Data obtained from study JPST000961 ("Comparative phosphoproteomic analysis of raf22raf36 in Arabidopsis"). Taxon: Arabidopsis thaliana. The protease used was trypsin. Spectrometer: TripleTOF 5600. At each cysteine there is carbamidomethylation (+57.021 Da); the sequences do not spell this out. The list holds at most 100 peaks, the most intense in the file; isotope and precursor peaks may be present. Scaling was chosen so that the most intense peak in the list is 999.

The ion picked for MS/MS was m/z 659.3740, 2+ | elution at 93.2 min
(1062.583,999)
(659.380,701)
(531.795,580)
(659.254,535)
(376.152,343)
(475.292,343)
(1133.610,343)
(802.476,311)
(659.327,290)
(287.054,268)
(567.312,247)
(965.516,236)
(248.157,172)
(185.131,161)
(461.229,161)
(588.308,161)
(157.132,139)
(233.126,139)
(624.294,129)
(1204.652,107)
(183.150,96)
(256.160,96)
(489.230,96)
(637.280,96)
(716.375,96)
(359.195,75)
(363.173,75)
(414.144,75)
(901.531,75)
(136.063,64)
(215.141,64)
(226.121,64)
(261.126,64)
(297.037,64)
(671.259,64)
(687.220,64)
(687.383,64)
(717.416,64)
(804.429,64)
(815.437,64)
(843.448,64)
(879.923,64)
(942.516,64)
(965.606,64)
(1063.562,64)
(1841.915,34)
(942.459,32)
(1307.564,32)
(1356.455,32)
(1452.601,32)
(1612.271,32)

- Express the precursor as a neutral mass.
  Subtract 1.00728 from the m/z and multiply the result by 2: 1316.733 Da.

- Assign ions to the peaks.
  y2 +TK 248.157, y4 +VQ 475.292, y7 +DLV 802.476, y8 +Y 965.516, y9 +P 1062.583, y9 2+ 531.795, y10 +A 1133.610, y10 2+ 567.312, y11 +A 1204.652, b2 +IA 185.131, b3 +A 256.160, b8 843.448, b9 +V 942.516, y3-NH3 359.195, a2 157.132, int PYD 376.152, int PYDL 489.230

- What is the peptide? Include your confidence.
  {"IAAPYDLVVQTK": "high, 99%"}

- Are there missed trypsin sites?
  None present.